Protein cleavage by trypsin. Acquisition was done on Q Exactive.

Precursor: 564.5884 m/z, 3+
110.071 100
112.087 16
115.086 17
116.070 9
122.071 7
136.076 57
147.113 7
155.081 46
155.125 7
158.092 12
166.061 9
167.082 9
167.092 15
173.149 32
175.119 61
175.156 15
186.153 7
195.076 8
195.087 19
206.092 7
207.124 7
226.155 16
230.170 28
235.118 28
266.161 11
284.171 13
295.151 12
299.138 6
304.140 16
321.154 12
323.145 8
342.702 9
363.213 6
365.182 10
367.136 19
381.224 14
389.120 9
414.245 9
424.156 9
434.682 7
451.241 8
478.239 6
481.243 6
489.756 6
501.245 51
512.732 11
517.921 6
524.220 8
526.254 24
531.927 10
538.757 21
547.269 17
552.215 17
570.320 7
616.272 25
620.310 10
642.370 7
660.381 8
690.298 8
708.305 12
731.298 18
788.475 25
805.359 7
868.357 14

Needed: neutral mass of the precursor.
(m/z − 1.00728) × 3 = 1690.743 Da.

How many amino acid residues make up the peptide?
10 amino acid residues.

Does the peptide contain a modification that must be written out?
Yes. The peptide carries the following: a TMT 6/10/11-plex tag on the N-terminus and phosphorylation on S1.

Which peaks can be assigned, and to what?
110.071 is Imm-H | 175.119 is y1 | 136.076 is Imm-Y | 501.245 is y3 | 230.170 is tag ion | 616.272 is y4 | 731.298 is y5 | 547.269 is b7-H3PO4++ | 112.087 is Imm-R-NH3 | 868.357 is y6 | 158.092 is y1-NH3 | 321.154 is y2-NH3 | 512.732 is y7++ | 531.927 is parent-H3PO4+++ | 524.220 is int(DRHD) | 434.682 is y6++ | 570.320 is b3-H3PO4 | 489.756 is b6-H3PO4++

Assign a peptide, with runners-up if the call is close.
{"(tmt)-S(ph)RDRHDDYYR": 0.99}

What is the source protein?
Cleavage and polyadenylation specificity factor subunit 6 (CPSF6, Q16630), residues 513 to 522.

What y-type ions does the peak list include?
y1, y3, y4, y5, y6 and y7.

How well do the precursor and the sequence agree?
Calculated m/z: 564.5878; error: +1.1 ppm.

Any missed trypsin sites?
The enzyme failed to cut after R2 and R4, giving a count of 2.